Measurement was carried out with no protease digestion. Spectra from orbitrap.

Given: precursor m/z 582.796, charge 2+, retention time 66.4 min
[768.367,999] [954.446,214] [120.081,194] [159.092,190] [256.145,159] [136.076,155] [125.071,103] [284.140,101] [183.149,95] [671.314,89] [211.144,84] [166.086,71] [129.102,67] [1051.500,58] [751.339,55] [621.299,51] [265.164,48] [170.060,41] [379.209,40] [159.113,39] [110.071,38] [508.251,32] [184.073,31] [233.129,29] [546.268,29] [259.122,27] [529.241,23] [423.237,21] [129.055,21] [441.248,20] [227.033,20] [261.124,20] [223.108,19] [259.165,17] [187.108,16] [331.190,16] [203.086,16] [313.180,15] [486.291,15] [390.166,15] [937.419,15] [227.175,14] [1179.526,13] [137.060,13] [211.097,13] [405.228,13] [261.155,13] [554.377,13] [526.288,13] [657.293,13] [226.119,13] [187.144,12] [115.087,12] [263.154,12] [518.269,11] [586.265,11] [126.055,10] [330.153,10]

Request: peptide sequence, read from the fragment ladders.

Precursor m/z 582.796 at 2+ works out to 1163.577 Da neutral mass.

Take water plus a proton (19.018) as the start and read the y series from the C-terminus:
y1 166.086: +147.068 = F
y2 223.108: +57.022 = G
y3 379.209: +156.101 = R
y4 508.251: +129.042 = E
y5 671.314: +163.063 = Y
y6 768.367: +97.053 = P
y7 954.446: +186.079 = W
y8 1051.500: +97.054 = P
From: last y ion; to: whole peptide (MH+); difference: 113.08 = L/I

For the matched peptide, LPWPYERGF, the calculated mass is 1163.576 Da. Caveat: nothing in these steps tells L from I.

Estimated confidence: 99%
Peaks accounted for: y(6) at 768.367; y(7) at 954.446; imm(F) at 120.081; imm(W) at 159.092; internal-PW-28 at 256.145; imm(Y) at 136.076; internal-PW at 284.140; a(2) at 183.149; y(5) at 671.314; b(2) at 211.144; y(1) at 166.086; y(8) at 1051.500; y(6)-17 at 751.339; y(3) at 379.209; y(4) at 508.251; internal-PY-28 at 233.129; internal-PYER at 546.268; internal-PY at 261.124; y(2) at 223.108; internal-PYE at 390.166; y(7)-17 at 937.419